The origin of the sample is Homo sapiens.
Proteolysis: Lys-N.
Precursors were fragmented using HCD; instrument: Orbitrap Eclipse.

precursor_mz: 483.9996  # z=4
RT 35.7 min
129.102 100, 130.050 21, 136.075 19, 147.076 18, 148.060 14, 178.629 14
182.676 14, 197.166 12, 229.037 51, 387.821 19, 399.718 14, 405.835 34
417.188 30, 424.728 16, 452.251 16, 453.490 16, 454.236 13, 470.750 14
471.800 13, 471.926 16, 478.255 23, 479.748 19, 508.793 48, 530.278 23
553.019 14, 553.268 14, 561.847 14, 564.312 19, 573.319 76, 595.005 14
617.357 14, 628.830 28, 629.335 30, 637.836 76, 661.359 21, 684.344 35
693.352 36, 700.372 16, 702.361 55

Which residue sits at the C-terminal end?
Glutamate (E).

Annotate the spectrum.
130.050: y1-18; 148.060: y1; 417.188: b3; 452.251: y7^2; 479.748: parent-17^4; 508.793: y8^2; 530.278: b4; 564.312: y9-18^2; 573.319: y9^2; 628.830: y10-18^2; 629.335: y10-18^2 13C; 637.836: y10^2; 693.352: y11-18^2; 702.361: y11^2

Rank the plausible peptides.
KQC(cam)LEEELKSRRDLE [firm]

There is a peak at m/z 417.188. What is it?
Peak m/z 417.188 -> b3: the first 3 residues (KQC), charge 1+.

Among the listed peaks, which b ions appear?
b3 and b4.

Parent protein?
Rho guanine nucleotide exchange factor 6 (ARHGEF6, Q15052), residues 736 to 750.

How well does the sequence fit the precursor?
Calc. m/z 484.0006, error -2.2 ppm.